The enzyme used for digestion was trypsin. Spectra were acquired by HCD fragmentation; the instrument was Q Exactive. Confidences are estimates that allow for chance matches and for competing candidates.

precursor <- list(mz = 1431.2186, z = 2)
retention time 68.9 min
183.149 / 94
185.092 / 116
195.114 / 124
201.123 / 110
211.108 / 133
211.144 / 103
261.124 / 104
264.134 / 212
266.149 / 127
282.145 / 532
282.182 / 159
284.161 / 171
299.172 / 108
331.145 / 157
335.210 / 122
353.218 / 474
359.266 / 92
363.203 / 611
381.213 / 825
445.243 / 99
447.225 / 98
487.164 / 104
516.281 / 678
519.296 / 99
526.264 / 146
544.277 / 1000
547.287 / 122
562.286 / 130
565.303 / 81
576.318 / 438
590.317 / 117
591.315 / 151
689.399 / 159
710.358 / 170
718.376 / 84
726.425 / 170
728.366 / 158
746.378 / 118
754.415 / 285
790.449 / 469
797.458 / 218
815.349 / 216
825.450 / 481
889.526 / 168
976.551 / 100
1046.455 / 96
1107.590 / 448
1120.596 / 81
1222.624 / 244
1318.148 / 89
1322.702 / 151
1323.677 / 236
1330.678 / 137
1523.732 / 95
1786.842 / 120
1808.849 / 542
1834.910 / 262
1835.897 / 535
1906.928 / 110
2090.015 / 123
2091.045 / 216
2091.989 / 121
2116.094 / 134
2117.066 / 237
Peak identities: none made
Possible sequences: no reliable match
Observed mass: 2860.423 Da